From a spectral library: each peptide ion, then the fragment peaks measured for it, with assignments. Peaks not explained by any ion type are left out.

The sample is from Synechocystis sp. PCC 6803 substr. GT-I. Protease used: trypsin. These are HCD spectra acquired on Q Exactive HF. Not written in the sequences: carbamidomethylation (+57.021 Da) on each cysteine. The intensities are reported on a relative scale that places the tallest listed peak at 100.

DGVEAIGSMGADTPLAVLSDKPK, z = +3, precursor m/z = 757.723
157.097 5 internal GV
173.056 12 b2
201.087 12 internal EA
201.124 6 internal LS
229.118 9 internal VE
244.093 6 internal GAD
244.129 23 a3
244.166 20 y2
258.145 5 internal IGS
272.124 46 b3
286.140 7 internal GVE
300.156 10 internal VEA
333.123 5 internal GSMG
345.141 7 internal GADT
357.176 7 internal GVEA
372.260 16 y3
375.133 7 internal MGAD
383.156 8 b4-H2O
401.166 21 b4
444.209 15 a5
454.193 10 b5-H2O
472.204 48 b5
487.288 6 y4
534.327 13 y10++
557.293 7 y5-NH3
574.320 23 y5
585.289 7 b6
687.403 32 y6
706.393 21 y14++
771.913 15 y15++
786.471 22 y7
815.431 14 y16++
834.935 15 y17-H2O++
843.940 71 y17++
857.509 23 y8
900.482 29 y18++
936.002 13 y19++
970.597 6 y9
991.517 5 y20-H2O++
1000.523 11 y20++
1067.646 100 y10
1168.696 28 y11
1283.721 34 y12
1354.759 11 y13
1411.780 30 y14
1542.824 6 y15
Conf.: almost certain, 99%

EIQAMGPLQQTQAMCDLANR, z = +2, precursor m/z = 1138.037
175.119 13 y1
200.103 10 internal QA
215.139 9 a2
225.123 9 b2-H2O
242.150 6 internal IQ
289.162 15 y2
331.144 5 internal QAM
339.203 10 internal PLQ
353.182 45 b3-H2O
360.199 23 y3
371.192 30 b3
396.224 11 internal GPLQ
424.219 32 b4-H2O
442.229 47 b4
460.186 6 internal CDLA
473.283 27 y4
555.259 5 b5-H2O
573.270 10 b5
588.310 14 y5
612.279 9 b6-H2O
630.290 8 b6
748.340 30 y6
814.881 7 y14-NH3++
823.393 19 y14++
843.393 7 y15-NH3++
851.904 14 y15++
852.404 17 y15++ isotope
879.381 29 y7
917.428 7 y16++
950.417 34 y8
952.946 5 y17++
1007.967 7 y18-H2O++
1078.475 26 y9
1179.523 53 y10
1289.571 5 y11-H2O
1290.560 11 y11-NH3
1307.583 43 y11
1418.619 13 y12-NH3
1435.641 32 y12
1548.727 7 y13
1628.751 6 y14-NH3
1645.780 54 y14
1685.783 11 y15-NH3
1702.801 100 y15
1833.844 27 y16
1904.880 15 y17
Conf.: almost certain, 99%

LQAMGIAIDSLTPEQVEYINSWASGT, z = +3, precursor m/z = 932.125
199.108 8 internal TP
227.102 27 internal PE
242.150 46 b2
246.108 100 y3-H2O
264.119 7 y3
313.187 46 b3
317.145 33 y4-H2O
335.156 8 y4
345.156 7 internal SWA
355.161 74 internal PEQ
373.191 18 internal AMGI
388.162 17 internal NSW
444.228 14 b4
454.230 32 internal PEQV
459.199 12 internal NSWA
484.221 17 b5-NH3
501.248 15 b5
583.270 35 internal PEQVE
590.257 13 y6-H2O
614.332 40 b6
685.371 34 b7
704.298 13 y7-H2O
746.338 24 internal PEQVEY
798.455 29 b8
817.384 7 y8-H2O
913.483 15 b9
980.444 7 y9-H2O
982.506 27 b10-H2O
1000.512 19 b10
1109.488 6 y10-H2O
1113.591 8 b11
1196.644 22 b12-H2O
1214.645 27 b12
Conf.: almost certain, 99%

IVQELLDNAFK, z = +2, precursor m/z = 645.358
101.071 32 imm(Q)
120.081 31 imm(F)
129.102 5 y1-H2O
130.086 6 y1-NH3
147.113 16 y1
185.165 100 a2
213.160 34 b2
228.134 14 internal VQ
230.114 7 internal QE-CO
240.098 6 internal QE-H2O
258.109 19 internal QE
294.181 13 y2
301.114 5 internal DNA
341.218 18 b3
357.176 7 internal VQE
365.219 8 y3
371.193 8 internal QEL
414.198 4 internal LDNA
470.261 14 b4
479.261 23 y4
530.277 49 y9-H2O++
539.282 4 y9++
577.260 4 y5-NH3
594.288 38 y5
707.371 39 y6
820.457 38 y7
931.490 6 y8-H2O
949.500 39 y8
1059.550 8 y9-H2O
1060.533 31 y9-NH3
1077.557 34 y9
1176.626 8 y10
Conf.: almost certain, 99%

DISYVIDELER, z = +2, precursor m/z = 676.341
136.076 21 imm(Y)
175.119 12 y1
185.165 2 internal VI-CO
201.124 100 a2
213.160 1 internal VI
223.108 21 internal SY-CO
229.118 34 b2
235.144 4 internal YV-CO
243.134 1 internal EL
251.103 18 internal SY
263.139 2 internal YV
287.135 1 y2-NH3
288.155 1 a3
298.140 28 b3-H2O
316.150 19 b3
328.187 1 internal VID
350.171 8 internal SYV
358.161 2 internal IDE
400.219 1 y3-NH3
417.245 6 y3
451.218 2 a4
461.203 15 b4-H2O
479.213 4 b4
491.250 1 internal YVID
528.276 2 y4-H2O
546.288 18 y4
550.287 2 a5
560.271 2 b5-H2O
578.281 4 b5
644.289 1 y5-NH3
661.315 30 y5
757.374 1 y6-NH3
774.399 67 y6
873.468 55 y7
1036.531 22 y8
1105.552 2 y9-H2O
1123.563 50 y9
Conf.: almost certain, 99%